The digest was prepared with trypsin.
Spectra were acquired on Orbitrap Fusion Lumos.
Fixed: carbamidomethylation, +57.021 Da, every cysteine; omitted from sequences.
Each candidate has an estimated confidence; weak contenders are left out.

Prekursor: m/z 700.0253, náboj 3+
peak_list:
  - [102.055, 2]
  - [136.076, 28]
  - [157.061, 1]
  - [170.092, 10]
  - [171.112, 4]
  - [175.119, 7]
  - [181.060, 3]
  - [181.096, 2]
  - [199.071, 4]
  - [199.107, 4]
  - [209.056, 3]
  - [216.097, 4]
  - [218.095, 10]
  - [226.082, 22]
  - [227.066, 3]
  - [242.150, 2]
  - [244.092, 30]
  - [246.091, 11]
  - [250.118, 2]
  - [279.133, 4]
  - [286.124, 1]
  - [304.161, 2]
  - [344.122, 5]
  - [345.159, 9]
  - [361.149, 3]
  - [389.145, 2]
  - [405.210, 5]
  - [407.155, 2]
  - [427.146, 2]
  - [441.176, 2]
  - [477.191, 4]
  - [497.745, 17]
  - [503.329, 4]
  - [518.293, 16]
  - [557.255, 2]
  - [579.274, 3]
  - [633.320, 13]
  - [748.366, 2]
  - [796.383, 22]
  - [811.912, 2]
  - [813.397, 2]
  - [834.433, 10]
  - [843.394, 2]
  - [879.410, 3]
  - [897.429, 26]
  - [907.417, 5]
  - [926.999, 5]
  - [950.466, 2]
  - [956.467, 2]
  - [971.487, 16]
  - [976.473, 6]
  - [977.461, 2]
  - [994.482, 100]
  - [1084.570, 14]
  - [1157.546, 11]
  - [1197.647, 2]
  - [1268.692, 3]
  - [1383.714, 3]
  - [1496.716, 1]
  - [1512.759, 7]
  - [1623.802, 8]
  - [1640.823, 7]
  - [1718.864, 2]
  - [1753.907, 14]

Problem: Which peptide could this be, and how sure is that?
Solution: NMVLQEDAILHSEDSLRK
Probability correct: 0.99
Close rivals: n/a

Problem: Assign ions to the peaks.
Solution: 971.487: y8, 1753.907: y15, 1084.570: y9, 246.091: b2, 218.095: a2, 834.433: y7, 345.159: b3, 1623.802: y14-NH3, 1640.823: y14, 1512.759: y13, 976.473: b17++, 926.999: y16++, 503.329: y4, 1268.692: y11, 1383.714: y12, 102.055: Imm-E, 748.366: y13-NH3++, 1197.647: y10, 811.912: y14-H2O++

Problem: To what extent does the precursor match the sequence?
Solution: Theoretical m/z = 700.0248, thus error = +0.8 ppm.